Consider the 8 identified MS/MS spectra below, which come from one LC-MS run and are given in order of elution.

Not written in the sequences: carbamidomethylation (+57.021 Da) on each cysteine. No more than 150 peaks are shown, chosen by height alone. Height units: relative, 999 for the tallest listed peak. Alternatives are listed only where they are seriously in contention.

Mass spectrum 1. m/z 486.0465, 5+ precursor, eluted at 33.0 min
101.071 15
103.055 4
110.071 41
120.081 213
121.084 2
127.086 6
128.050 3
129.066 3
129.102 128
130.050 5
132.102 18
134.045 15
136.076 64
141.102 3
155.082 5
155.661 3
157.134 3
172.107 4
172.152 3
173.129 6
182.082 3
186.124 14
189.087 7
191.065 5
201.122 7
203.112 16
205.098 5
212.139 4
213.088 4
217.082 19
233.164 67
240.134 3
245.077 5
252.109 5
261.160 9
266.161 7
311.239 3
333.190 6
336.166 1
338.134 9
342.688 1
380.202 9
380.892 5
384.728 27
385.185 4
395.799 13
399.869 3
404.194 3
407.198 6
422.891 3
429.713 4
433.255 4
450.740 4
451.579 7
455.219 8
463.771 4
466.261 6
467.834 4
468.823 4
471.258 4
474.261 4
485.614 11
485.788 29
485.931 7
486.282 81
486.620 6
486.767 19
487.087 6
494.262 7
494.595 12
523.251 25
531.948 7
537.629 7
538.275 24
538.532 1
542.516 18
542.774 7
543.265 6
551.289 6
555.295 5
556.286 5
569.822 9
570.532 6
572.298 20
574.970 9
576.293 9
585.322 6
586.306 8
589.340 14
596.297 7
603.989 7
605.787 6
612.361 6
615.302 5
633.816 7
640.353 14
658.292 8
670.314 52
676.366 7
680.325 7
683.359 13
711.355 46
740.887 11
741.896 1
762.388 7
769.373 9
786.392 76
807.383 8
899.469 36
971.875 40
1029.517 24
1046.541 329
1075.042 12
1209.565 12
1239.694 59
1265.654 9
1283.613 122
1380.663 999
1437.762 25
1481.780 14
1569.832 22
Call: FLKNHKYDPGQKYHFGKFGD - 0.90
Error: -0.3 ppm | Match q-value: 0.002 | Protein: Gastricsin (Pgc, Q9D7R7) | Protein's organism: Mus musculus | Residues the ladder does not order: F1-L2, K3-H5, G10-Y13, G16-K17
Assignments: 1380.66 y(12); 1046.54 b(8); 120.08 immonium F; 1283.61 y(11); 233.16 a(2); 136.08 immonium Y; 670.31 y(6); 711.36 PGQKYH internal; 110.07 immonium H; 384.73 b(6)^2; 523.25 y(5); 1029.52 b(8)-NH3; 572.30 b(9)^2; 134.05 y(1); 101.07 immonium Q; 640.35 b(5); 186.12 b(3)-H2O^2; 1209.57 y(10)-NH3; 380.20 KNH internal; 338.13 y(3); 576.29 KYHF internal; 261.16 b(2); 807.38 y(7); 586.31 b(14)^3; 266.16 HK internal; 333.19 FGK internal; 466.26 b(7)^2; 612.36 a(5); 127.09 PG-CO internal; 543.27 NHKY internal; 205.10 FG internal; 252.11 NH internal; 191.07 y(2); 155.08 PG internal; 213.09 DP internal; 404.19 y(7)^2; 121.08 immonium F isotope

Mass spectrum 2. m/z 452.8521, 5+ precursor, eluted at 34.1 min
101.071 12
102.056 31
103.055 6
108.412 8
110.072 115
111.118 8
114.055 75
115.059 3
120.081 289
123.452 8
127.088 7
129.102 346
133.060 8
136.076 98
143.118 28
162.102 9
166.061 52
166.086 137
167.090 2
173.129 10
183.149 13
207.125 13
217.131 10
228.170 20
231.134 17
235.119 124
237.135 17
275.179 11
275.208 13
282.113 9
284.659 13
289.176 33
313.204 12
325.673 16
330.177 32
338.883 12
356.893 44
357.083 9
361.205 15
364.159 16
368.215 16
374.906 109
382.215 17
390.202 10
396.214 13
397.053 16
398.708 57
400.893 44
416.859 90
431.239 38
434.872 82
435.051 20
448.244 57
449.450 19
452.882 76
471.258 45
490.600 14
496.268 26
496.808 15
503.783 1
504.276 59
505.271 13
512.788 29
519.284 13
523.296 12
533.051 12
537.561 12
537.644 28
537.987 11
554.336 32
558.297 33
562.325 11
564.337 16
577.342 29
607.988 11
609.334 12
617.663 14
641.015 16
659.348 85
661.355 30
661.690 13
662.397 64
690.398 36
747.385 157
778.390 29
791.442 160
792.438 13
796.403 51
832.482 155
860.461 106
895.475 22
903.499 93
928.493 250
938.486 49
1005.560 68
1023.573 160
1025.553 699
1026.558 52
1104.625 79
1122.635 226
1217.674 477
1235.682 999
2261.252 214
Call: [Acetyl]-AVKVHTTKRGDPHELRNIF - 0.90
Error: +0.2 ppm | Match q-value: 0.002 | Protein: Electrogenic aspartate/glutamate antiporter SLC25A12, mitochondrial (Slc25a12, Q8BH59) | Protein's organism: Mus musculus | Residues the ladder does not order: V2-H5, T6-D11, L15-N17
Assignments: 1235.68 b(11); 1025.55 y(8); 1217.67 b(11)-H2O; 120.08 immonium F; 928.49 y(7); 791.44 y(6); 747.39 PHELRN internal; 166.09 y(1); 235.12 PH internal; 110.07 immonium H; 114.06 b(1); 662.40 y(5); 504.28 y(8)-H2O^2; 1026.56 y(8) isotope; 289.18 b(5)^2; 102.06 immonium E; 661.36 b(17)^3; 577.34 b(5); 228.17 VK internal; 449.45 prec-NH3^5; 237.14 VH internal; 364.16 PHE internal; 490.60 b(13)^3; 792.44 y(6) isotope; 661.69 b(17)^3 isotope; 207.13 PH-CO internal; 609.33 b(11)-H2O^2; 115.06 b(1) isotope; 167.09 y(1) isotope

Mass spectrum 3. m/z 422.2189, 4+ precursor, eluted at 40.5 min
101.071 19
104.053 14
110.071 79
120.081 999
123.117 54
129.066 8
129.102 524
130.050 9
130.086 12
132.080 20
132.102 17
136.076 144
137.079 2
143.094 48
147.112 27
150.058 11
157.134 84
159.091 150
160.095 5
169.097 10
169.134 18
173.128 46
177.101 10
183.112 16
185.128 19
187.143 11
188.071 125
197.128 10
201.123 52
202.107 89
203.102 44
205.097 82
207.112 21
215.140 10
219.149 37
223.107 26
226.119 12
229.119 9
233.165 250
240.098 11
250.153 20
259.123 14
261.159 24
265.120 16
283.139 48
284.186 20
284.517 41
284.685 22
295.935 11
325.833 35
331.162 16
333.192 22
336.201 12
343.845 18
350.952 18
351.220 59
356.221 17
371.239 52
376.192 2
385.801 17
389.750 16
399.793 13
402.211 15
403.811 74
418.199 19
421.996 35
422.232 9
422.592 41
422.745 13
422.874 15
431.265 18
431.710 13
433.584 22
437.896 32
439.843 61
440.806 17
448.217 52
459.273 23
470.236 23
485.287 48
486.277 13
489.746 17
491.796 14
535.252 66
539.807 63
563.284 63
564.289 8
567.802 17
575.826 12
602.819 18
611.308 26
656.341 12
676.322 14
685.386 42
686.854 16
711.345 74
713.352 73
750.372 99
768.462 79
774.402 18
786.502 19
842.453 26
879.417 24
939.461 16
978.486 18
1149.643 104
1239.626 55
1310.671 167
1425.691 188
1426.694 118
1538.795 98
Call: FIDGKFVESKSDKW - 0.99
Error: +0.2 ppm | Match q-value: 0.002 | Protein: Methylmalonate-semialdehyde/malonate-semialdehyde dehydrogenase [acylating], mitochondrial (Aldh6a1, Q9EQ20) | Protein's organism: Mus musculus | Residues the ladder does not order: G4-K5, S9-K10
Assignments: 120.08 immonium F; 233.17 a(2); 1425.69 y(12); 1310.67 y(11); 159.09 immonium W; 1426.69 y(12) isotope; 750.37 y(6); 1538.80 y(13); 205.10 y(1); 713.35 y(12)^2; 535.25 y(4); 563.28 y(9)^2; 201.12 ID-CO internal; 448.22 y(3); 611.31 b(11)-NH3^2; 261.16 b(2); 879.42 y(7); 333.19 y(2); 978.49 y(8); 489.75 y(8)^2; 331.16 KSD internal; 259.12 y(4)-H2O^2; 229.12 ID internal; 160.10 immonium W isotope

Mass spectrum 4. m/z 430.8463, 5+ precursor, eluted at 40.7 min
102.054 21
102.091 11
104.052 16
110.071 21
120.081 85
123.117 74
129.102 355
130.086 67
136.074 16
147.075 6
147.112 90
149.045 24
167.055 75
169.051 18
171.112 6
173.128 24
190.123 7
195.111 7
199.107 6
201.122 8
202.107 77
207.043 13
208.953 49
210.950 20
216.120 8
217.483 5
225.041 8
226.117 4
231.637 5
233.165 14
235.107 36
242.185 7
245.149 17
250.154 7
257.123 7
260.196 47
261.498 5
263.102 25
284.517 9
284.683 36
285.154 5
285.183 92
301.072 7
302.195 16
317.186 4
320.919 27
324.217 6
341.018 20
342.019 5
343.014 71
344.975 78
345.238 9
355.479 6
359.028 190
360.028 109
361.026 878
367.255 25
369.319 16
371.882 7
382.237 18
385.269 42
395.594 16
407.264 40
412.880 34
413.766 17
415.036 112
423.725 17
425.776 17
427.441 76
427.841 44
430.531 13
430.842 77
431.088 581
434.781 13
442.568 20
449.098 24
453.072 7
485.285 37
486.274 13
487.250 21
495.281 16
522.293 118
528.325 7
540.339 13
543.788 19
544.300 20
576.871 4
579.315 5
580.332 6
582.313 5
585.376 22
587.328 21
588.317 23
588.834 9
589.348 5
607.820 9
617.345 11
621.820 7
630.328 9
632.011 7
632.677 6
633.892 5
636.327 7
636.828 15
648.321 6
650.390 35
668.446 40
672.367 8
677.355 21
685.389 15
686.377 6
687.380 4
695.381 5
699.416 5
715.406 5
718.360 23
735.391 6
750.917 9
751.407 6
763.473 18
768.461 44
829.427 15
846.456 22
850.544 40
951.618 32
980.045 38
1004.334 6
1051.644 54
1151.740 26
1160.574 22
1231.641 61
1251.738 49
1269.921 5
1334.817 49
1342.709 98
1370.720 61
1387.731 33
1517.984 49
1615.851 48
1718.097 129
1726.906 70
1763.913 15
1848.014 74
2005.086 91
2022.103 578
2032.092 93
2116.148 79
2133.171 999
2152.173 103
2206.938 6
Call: KSIRETMKEQGVLKDFLK - 0.99
Error: +1.0 ppm | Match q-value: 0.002 | Protein: Gastricsin (Pgc, Q9D7R7) | Protein's organism: Mus musculus | Residues the ladder does not order: S2-T6, E9-Q10, G11-V12
Assignments: 2022.10 y(17); 129.10 y(1)-H2O; 522.29 y(4); 2005.09 y(17)-NH3; 147.11 y(1); 120.08 immonium F; 430.84 prec^5; 427.44 prec-NH3^5; 1726.91 b(15)-NH3; 130.09 y(1)-NH3; 1370.72 b(12)-NH3; 1231.64 b(10); 260.20 y(2); 407.26 y(3); 650.39 y(5); 1387.73 b(12); 846.46 b(7); 102.05 immonium E; 543.79 b(9)-NH3^2; 382.24 y(6)^2; 763.47 y(6); 423.73 b(7)^2; 104.05 immonium M; 829.43 b(7)-NH3; 750.92 b(13)^2; 588.83 y(10)^2; 607.82 b(10)-NH3^2; 636.33 b(11)-NH3^2; 242.19 y(2)-H2O; 199.11 b(2)-NH3; 715.41 b(6); 285.15 QGV internal; 317.19 y(5)-NH3^2

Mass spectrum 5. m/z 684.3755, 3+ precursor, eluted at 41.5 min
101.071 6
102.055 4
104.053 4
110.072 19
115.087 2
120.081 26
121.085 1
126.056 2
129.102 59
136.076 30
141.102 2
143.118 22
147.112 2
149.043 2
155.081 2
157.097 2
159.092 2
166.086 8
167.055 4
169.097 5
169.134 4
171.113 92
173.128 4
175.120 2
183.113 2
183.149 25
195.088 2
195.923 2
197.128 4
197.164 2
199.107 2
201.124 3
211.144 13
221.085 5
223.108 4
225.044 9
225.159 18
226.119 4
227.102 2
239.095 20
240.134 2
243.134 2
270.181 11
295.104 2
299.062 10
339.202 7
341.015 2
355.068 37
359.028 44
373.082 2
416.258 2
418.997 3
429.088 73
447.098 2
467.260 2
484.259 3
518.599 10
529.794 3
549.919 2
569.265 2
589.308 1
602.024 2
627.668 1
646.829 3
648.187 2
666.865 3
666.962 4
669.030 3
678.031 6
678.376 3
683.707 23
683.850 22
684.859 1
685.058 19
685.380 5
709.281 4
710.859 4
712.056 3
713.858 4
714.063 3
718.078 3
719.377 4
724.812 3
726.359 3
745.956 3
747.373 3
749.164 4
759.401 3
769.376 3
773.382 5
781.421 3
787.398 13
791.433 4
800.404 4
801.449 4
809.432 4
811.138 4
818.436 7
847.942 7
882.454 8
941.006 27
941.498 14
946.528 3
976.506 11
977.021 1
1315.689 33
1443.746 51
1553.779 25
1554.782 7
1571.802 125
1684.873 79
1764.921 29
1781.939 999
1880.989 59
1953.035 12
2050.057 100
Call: VAVPLQQGAEQQRRQPVF - 0.90
Error: -1.2 ppm | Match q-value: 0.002 | Protein: Protein transport protein Sec31A (Sec31a, Q3UPL0) | Protein's organism: Mus musculus | Residues the ladder does not order: V1-A2, G8-E10, Q11-V17
Assignments: 1781.94 y(15); 1571.80 y(13); 171.11 b(2); 1684.87 y(14); 1443.75 y(12); 1315.69 y(11); 1764.92 y(15)-NH3; 941.01 y(16)^2; 120.08 immonium F; 1553.78 y(13)-H2O; 183.15 PL-CO internal; 143.12 a(2); 211.14 PL internal; 270.18 b(3); 976.51 b(10)-NH3; 166.09 y(1); 339.20 PLQ internal; 1554.78 y(13)-H2O isotope; 101.07 immonium Q; 713.86 y(12)-NH3^2; 169.13 VP-CO internal; 102.06 immonium E; 226.12 QP internal; 197.13 VP internal; 678.38 prec-H2O^3; 529.79 y(8)^2; 467.26 PLQQ internal; 121.09 immonium F isotope

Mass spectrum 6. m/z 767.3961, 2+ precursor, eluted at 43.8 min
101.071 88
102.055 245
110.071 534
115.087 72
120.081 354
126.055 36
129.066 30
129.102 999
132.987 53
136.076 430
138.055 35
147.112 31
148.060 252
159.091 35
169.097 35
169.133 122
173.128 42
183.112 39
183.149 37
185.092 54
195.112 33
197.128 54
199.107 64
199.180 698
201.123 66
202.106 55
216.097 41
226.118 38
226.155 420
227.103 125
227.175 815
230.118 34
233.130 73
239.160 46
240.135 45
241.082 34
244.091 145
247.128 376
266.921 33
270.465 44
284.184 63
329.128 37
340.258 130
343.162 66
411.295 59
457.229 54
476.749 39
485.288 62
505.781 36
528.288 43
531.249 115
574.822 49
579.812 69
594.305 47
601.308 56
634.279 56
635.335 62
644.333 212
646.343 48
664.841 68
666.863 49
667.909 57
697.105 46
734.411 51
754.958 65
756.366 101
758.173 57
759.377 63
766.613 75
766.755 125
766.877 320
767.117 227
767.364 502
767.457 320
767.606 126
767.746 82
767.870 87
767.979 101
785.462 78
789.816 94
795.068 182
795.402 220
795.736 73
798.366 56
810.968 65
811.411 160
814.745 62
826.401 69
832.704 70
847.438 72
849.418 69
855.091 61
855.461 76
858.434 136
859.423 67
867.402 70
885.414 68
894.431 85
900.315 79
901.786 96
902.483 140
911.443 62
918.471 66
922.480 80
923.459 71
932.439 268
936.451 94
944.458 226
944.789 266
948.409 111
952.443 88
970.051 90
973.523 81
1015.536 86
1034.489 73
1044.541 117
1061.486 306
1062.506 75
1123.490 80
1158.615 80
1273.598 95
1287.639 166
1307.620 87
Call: IIIAKMDSTANEVE - 0.99
Error: +1.3 ppm | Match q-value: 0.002 | Protein: Protein disulfide-isomerase (P4hb, P09103) | Protein's organism: Mus musculus | Residues the ladder does not order: K5-D7, S8-N11
Assignments: 227.18 b(2); 199.18 a(2); 247.13 y(2); 148.06 y(1); 102.06 immonium E; 644.33 b(12)^2; 340.26 b(3); 1307.62 y(12); 1158.62 b(11); 1123.49 y(10); 785.46 b(7); 855.46 b(8)-NH3; 579.81 b(11)^2; 343.16 NEV internal; 411.30 b(4)

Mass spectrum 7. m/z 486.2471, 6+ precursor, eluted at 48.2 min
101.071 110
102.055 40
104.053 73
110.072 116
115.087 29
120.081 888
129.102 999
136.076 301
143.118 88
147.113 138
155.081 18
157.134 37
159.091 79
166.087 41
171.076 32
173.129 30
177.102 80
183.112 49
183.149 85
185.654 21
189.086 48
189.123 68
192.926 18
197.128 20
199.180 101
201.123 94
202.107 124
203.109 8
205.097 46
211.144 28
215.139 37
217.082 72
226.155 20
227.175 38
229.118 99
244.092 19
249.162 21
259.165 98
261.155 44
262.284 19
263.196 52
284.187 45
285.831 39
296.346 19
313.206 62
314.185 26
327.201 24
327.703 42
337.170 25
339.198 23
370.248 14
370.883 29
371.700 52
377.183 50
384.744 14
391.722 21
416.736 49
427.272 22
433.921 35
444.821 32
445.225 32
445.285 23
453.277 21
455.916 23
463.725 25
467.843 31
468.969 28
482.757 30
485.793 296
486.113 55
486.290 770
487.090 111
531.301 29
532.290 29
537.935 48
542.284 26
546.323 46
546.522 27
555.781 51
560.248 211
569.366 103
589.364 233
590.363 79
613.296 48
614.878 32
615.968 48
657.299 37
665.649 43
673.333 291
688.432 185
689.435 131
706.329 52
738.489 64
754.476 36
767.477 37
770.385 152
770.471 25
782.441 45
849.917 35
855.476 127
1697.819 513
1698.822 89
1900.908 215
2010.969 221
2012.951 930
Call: LDMKANPIQGFSAKWDYDKNEWKK - 0.90
Error: +2.1 ppm | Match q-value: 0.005 | Protein: Cytochrome c oxidase subunit 4 isoform 1, mitochondrial (Cox4i1, P19783) | Protein's organism: Mus musculus | Residues the ladder does not order: L1-D2, M3-N6, I8-F11, S12-K14, Y17-D18, K19-K23
Assignments: 129.10 y(1)-H2O; 2012.95 y(16)-NH3; 120.08 immonium F; 1697.82 y(13); 136.08 immonium Y; 673.33 b(6); 770.39 b(7); 147.11 y(1); 101.07 immonium Q; 229.12 b(2); 201.12 a(2); 1698.82 y(13) isotope; 183.15 PI-CO internal; 177.10 GF-CO internal; 159.09 immonium W; 104.05 immonium M; 706.33 y(10)^2; 555.78 y(8)^2; 377.18 b(7)-NH3^2; 416.74 y(6)^2; 613.30 y(9)^2; 205.10 GF internal; 102.06 immonium E; 445.23 MKAN internal; 211.14 PI internal; 337.17 b(6)^2; 244.09 NE internal

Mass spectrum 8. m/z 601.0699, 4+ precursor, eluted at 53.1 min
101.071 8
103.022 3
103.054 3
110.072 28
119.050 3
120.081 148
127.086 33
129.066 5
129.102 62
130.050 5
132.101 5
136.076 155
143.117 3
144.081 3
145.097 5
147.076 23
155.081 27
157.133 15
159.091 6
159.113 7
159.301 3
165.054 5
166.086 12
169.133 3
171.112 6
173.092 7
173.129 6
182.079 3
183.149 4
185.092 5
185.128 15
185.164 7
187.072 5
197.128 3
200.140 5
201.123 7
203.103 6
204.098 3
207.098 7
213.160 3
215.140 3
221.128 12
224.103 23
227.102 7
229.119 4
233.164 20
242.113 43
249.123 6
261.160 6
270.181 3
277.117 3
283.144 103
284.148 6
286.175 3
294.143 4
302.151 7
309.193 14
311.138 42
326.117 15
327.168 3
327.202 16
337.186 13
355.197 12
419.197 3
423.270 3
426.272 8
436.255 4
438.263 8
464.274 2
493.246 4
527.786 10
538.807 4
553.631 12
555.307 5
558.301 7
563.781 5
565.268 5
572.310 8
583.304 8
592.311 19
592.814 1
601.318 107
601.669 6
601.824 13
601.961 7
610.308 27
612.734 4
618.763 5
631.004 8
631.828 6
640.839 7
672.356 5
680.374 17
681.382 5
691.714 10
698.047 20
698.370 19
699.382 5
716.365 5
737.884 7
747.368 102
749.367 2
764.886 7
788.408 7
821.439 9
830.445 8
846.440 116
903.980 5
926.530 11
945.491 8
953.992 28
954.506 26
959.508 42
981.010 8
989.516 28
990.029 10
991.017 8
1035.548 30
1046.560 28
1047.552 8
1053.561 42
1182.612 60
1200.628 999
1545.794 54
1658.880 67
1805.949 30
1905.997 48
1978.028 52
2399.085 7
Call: YFIATFIADHIRHHAKYLNA - 0.90
Error: +0.6 ppm | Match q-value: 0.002 | Protein: S-formylglutathione hydrolase (Esd, Q9R0P3) | Protein's organism: Mus musculus | Residues the ladder does not order: Y1-F2, H10-L18, N19-A20
Assignments: 136.08 immonium Y; 120.08 immonium F; 283.14 a(2); 1658.88 y(14); 1545.79 y(13); 1978.03 y(17); 311.14 b(2); 1805.95 y(15); 989.52 y(17)^2; 953.99 y(16)^2; 110.07 immonium H; 680.37 y(11)^2; 553.63 y(14)^3; 981.01 y(17)-NH3^2; 945.49 y(16)-NH3^2; 764.89 y(13)-NH3^2; 737.88 y(12)^2; 284.15 a(2) isotope; 716.37 b(12)-NH3^2; 187.07 y(2)-NH3; 286.18 IAT internal; 204.10 y(2)

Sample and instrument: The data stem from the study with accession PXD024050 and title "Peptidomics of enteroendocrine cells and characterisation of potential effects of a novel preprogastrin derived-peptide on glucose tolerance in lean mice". The sample is from Mus musculus. Digestion enzyme: none used. Recorded on Q Exactive.